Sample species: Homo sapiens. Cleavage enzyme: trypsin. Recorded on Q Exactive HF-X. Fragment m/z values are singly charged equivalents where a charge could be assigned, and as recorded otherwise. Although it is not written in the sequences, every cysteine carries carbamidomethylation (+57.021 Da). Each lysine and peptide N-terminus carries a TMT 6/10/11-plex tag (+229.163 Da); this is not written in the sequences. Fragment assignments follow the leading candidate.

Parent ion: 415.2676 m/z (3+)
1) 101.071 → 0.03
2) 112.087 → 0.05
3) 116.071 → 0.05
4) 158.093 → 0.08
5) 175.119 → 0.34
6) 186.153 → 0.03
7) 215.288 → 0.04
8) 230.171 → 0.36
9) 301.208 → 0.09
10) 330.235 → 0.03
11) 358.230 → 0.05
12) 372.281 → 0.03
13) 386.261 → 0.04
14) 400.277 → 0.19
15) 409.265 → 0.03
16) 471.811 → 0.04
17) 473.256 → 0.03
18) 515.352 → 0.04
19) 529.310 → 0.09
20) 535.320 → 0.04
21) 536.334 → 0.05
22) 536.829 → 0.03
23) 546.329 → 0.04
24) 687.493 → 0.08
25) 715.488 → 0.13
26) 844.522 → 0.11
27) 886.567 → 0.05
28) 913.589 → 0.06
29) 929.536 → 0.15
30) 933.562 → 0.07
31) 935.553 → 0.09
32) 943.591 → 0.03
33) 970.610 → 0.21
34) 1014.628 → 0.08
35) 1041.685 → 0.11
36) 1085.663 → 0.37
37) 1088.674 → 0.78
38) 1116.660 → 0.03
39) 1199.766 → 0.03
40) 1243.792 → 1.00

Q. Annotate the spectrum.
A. 175.119 [y1], 529.310 [y5], 886.567 [y6], 358.230 [b1], 715.488 [b2], 913.589 [b4], 970.610 [b5], 158.093 [y1-NH3], 330.235 [a1], 687.493 [a2], 409.265 [parent-H2O+++], 1243.792 [parent], 101.071 [Imm-Q], 112.087 [Imm-R-NH3], 230.171 [tag ion]

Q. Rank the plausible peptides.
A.
1. QKPTGVR: 98%